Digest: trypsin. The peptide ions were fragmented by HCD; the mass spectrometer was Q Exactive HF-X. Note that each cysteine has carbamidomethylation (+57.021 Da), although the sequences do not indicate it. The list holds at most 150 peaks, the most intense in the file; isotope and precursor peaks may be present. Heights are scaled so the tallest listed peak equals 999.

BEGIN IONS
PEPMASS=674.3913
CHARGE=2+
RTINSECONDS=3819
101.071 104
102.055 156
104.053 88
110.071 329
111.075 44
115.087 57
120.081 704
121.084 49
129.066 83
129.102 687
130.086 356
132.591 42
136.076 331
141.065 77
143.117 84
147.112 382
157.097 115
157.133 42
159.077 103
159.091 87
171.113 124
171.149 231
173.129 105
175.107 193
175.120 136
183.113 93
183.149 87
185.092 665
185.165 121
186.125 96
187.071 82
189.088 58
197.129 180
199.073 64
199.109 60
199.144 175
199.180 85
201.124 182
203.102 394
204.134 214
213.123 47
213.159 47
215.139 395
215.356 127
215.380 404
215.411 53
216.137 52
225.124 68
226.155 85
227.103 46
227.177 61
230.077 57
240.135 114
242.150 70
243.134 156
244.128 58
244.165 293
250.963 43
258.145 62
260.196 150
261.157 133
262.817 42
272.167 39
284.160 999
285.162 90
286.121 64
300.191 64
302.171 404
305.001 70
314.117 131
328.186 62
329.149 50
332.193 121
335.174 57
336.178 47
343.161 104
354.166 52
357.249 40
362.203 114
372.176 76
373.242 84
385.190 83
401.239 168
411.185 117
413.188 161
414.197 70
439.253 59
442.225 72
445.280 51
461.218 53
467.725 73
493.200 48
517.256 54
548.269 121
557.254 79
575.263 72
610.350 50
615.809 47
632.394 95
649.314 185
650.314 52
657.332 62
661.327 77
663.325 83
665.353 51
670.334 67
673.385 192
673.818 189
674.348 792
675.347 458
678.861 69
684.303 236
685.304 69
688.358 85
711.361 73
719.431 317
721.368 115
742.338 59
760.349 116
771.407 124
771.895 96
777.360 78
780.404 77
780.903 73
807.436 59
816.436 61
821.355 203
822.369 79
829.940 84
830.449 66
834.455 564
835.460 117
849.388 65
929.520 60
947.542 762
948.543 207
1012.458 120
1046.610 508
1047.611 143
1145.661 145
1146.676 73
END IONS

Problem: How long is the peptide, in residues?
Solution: Residue count: 13.

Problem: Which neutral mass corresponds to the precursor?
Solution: 1346.768 Da, the result of (m/z minus 1.00728) times 2.

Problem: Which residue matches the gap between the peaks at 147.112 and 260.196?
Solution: The gap comes to 113.084. The residue that fits is leucine or isoleucine (L/I), residue mass 113.084.

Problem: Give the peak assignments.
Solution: y1-H2O 129.10; y1-NH3 130.09; y1 147.11; a2 175.11; b2-H2O 185.09; b2 203.10; y2 260.20; b3-H2O 284.16; b3-H2O M+1 285.16; internal TVV 300.19; b3 302.17; internal VLN[Deamidated] 328.19; a4 373.24; b4 401.24; y6 632.39; y7 719.43; y8 834.46; y8 M+1 835.46; y9-H2O 929.52; y9 947.54; y9 M+1 948.54; y10 1046.61; y10 M+1 1047.61

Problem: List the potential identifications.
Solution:
1. TTVVLN[Deamidated]SGTTILK (almost certain)

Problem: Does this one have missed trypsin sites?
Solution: The peptide contains none.